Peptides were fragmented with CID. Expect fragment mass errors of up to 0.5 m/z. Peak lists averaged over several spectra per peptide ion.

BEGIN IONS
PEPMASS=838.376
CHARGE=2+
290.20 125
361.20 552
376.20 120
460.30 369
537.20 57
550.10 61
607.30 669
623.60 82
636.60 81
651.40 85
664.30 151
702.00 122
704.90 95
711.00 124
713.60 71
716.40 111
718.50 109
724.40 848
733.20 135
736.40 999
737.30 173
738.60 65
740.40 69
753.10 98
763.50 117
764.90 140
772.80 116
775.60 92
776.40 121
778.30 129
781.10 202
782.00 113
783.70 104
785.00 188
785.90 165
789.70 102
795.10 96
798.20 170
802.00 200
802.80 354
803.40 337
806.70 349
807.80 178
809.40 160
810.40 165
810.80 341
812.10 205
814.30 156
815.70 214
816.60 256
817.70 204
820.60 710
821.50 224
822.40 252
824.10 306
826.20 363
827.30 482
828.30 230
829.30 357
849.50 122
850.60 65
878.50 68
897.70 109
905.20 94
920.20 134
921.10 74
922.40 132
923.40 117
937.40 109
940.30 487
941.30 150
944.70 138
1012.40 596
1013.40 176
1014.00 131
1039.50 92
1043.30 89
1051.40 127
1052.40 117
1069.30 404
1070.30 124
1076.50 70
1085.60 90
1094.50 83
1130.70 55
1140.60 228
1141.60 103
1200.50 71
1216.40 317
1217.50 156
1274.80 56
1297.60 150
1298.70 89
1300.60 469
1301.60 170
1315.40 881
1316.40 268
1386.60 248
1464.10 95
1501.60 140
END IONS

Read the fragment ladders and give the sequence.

The precursor at m/z 838.376, charge 2+, has a neutral mass of 1674.737 Da.

y series, C-terminal end first, starting from the mass of water plus a proton (19.018):
y2 290.20: +271.18 = a gap that may be D + R (this step gives no order)
y3 361.20: +71.00 = A
y4 460.30: +99.10 = V
y5 607.30: +147.00 = F
y6 736.40: +129.10 = E
y7 849.50: +113.10 = L/I
y8 1012.40: +162.90 = Y
y9 1140.60: +128.20 = K/Q
y? 1300.60: +160.00 = a gap that may be C + G (this step gives no order)
The last y ion falls 375.14 short of MH+, which corresponds to a gap that this step does not resolve

The b ladder begins at 1.007 (a proton) and is read from the N-terminus:
b? 376.20: +375.19 = a gap that this step does not resolve
b? 664.30: +288.10 = a gap that this step does not resolve
b? 827.30: +163.00 = Y
b? 940.30: +113.00 = L/I
b? 1069.30: +129.00 = E
b? 1216.40: +147.10 = F
b? 1315.40: +99.00 = V
b? 1386.60: +71.20 = A
b? 1501.60: +115.00 = D
From the last b ion to the whole peptide (MH+, less water): 156.13 = R

These singly charged ions give only part of the sequence: <375.19><160.00>(K/Q)YLEFVADR. Mass does not tell L from I, so L stands for either.

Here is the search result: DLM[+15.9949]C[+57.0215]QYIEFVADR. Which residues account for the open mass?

Gap 375.19 -> DLM[+15.9949] (375.146)
Gap 160.00 -> C[+57.0215] (160.031)
Total: 1674.738 Da calculated, 1674.737 Da from the precursor.

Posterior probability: 99%
Interpreted peaks:
mz,ion
290.20,y2+
361.20,y3+
376.20,b3+
460.30,y4+
607.30,y5+
664.30,b5+
724.40,y11++
736.40,y6+
737.30,y6+ isotope
781.10,y12++
809.40,b6-H2O+
827.30,b6+
828.30,b6+ isotope
829.30,precursor-H2O++
849.50,y7+
850.60,y7+ isotope
922.40,b7-H2O+
940.30,b7+
941.30,b7+ isotope
1012.40,y8+
1013.40,y8+ isotope
1051.40,b8-H2O+
1069.30,b8+
1070.30,b8+ isotope
1140.60,y9+
1141.60,y9+ isotope
1216.40,b9+
1217.50,b9+ isotope
1297.60,b10-H2O+
1298.70,b10-H2O+ isotope
1300.60,y10+
1301.60,y10+ isotope
1315.40,b10+
1316.40,b10+ isotope
1386.60,b11+
1501.60,b12+